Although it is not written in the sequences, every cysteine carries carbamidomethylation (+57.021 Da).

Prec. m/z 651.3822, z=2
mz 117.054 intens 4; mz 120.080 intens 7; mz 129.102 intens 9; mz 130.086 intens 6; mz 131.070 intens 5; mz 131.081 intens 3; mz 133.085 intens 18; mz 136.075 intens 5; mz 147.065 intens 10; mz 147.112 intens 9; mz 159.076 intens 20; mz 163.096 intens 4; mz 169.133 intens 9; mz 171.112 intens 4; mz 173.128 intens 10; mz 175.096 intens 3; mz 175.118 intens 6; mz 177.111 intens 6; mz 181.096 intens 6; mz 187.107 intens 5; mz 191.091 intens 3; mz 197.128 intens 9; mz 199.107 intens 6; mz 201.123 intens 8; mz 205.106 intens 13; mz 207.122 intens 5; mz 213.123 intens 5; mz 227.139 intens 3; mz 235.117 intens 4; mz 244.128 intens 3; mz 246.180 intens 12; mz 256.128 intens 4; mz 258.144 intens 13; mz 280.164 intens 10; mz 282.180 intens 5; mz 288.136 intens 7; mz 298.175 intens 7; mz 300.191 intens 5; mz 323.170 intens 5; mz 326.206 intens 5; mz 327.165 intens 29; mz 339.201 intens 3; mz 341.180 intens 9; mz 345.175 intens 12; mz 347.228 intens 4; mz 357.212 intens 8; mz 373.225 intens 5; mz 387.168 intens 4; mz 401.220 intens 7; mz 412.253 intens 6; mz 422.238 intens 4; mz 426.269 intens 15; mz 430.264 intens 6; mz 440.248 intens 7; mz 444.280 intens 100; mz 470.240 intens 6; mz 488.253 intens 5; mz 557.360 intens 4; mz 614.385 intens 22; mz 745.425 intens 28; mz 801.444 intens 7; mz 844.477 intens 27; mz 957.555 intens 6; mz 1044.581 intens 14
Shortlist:
- TGVSIVMGIPTVK, 99%
Modifications: none
Theoretical neutral mass: 1300.7425 Da
Precursor mass error: +5.7 ppm
Taxon: Homo sapiens
Peak assignments: 444.280 -> y4 | 327.165 -> b4-H2O | 745.425 -> y7 | 614.385 -> y6 | 159.076 -> b2 | 426.269 -> y4-H2O | 258.144 -> b3 | 345.175 -> b4 | 246.180 -> y2 | 173.128 -> SI-CO internal | 280.164 -> PTV-H2O internal | 129.102 -> y1-H2O | 147.112 -> y1 | 357.212 -> GVSI internal | 201.123 -> SI internal | 298.175 -> PTV internal | 440.248 -> b5-H2O | 401.220 -> IVMG internal | 288.136 -> VMG internal | 181.096 -> PT-H2O internal | 130.086 -> y1-NH3 | 199.107 -> PT internal | 300.191 -> VSI internal | 187.107 -> VS internal | 282.180 -> VSI-H2O internal | 347.228 -> y3 | 557.360 -> y5 | 171.112 -> GI internal | 244.128 -> GVS internal | 131.081 -> a2

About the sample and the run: The sample under study is from Homo sapiens. Sample details: clinical group: histologically normal; time: adult; material: CD8+ T cells; extract: basic reversed-phase peptide fractionation; method: basic reversed-phase fractionation, LTQ Orbitrap Elite; fraction: 27. Proteolysis: trypsin. Peptide fragmentation: HCD.